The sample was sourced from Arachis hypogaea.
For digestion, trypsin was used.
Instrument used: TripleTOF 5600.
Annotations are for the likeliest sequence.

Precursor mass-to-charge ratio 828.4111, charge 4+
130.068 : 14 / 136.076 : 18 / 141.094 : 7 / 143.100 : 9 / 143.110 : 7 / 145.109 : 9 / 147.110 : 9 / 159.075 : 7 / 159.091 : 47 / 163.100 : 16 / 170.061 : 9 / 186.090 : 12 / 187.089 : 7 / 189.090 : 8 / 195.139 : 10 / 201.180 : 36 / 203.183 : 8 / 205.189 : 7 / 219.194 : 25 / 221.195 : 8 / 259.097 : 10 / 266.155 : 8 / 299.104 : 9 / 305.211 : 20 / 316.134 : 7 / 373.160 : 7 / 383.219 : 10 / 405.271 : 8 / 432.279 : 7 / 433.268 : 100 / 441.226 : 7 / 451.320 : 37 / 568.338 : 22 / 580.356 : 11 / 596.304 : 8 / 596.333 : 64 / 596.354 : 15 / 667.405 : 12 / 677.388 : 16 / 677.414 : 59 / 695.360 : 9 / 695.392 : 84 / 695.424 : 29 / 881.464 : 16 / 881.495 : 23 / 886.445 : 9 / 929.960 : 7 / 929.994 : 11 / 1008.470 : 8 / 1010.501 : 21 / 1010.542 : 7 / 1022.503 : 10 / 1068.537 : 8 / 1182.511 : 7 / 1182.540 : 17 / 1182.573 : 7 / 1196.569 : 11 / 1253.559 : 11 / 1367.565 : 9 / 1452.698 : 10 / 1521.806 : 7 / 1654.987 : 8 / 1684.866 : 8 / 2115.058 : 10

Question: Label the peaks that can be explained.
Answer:
y1+ 451.320
y2+ 580.356
y3+ 677.414
y10+ 1521.806
y11+ 1684.866
y12++ 886.445
y13++ 929.960
y15++ 1022.503
y16+ 2115.058
b1+ 433.268
b2+ 596.333
b3+ 695.392
b4+ 881.495
b5+ 1010.542
b7+ 1196.569
b10+ 1452.698
b3-H2O+ 677.388
a1+ 405.271
a2+ 568.338
a3+ 667.405
int. AS 159.075
immonium Y 136.076
immonium W 159.091
cleaved tag 305.211

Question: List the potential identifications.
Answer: {"(+304.21)-QYVWEGEANASSYTIREETDPEK(+304.21)": "high, 99%"}

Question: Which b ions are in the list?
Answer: b1, b2, b3, b4, b5, b7 and b10.

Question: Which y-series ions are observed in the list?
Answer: y1, y2, y3, y10, y11, y12, y13, y15 and y16.

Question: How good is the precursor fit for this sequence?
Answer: The calculated m/z is 828.4135, so the error is -3.0 ppm.

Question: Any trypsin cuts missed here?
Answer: 1, namely after R16.